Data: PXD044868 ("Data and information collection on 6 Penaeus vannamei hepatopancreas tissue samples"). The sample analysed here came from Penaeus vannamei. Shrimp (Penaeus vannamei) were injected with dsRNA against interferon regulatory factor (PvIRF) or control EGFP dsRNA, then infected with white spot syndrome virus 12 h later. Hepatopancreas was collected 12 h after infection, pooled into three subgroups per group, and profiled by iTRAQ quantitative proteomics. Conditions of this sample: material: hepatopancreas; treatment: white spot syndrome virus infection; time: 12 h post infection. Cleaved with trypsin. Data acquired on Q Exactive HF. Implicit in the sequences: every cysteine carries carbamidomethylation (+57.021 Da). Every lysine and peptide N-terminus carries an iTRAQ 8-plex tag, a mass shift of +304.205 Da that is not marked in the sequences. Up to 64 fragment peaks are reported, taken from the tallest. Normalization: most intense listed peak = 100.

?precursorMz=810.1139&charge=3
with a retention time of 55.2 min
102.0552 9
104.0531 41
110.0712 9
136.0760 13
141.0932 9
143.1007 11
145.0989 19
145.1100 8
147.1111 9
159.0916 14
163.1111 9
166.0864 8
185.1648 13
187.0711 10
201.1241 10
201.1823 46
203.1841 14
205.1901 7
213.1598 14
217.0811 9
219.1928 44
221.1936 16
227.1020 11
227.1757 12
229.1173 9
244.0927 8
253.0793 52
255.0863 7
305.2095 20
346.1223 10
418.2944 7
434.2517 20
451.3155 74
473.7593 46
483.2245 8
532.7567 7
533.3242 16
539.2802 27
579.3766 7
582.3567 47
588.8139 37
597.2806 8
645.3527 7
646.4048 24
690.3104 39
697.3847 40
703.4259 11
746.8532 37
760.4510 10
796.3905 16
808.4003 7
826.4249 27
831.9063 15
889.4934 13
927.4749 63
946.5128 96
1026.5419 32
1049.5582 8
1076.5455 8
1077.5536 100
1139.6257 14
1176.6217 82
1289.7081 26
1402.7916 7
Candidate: EVLGGEGMVILVTEN(+0.98)MK
ID confidence: very high
Mods: deamidation on N15; Monoisotopic mass: 2427.3214 Da; Precursor mass error: -0.6 ppm; Cleavages seen: 16 of 16; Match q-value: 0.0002; Order not fixed by the main ion series: none
Interpreted peaks:
m/z 102.0552: immonium E
m/z 104.0531: immonium M
m/z 185.1648: internal VL-CO
m/z 187.0711: internal GE
m/z 201.1241: internal VT
m/z 213.1598: internal VL
m/z 227.1757: internal IL
m/z 244.0927: internal GGE
m/z 305.2095: tag ion
m/z 346.1223: internal TEN(+0.98)
m/z 434.2517: b1
m/z 451.3155: y1
m/z 533.3242: b2
m/z 582.3567: y2
m/z 646.4048: b3
m/z 697.3847: y3
m/z 703.4259: b4
m/z 760.4510: b5
m/z 826.4249: y4
m/z 889.4934: b6
m/z 927.4749: y5
m/z 946.5128: b7
m/z 1026.5419: y6
m/z 1049.5582: a8
m/z 1077.5536: b8
m/z 1139.6257: y7
m/z 1176.6217: b9
m/z 1289.7081: b10
m/z 1402.7916: b11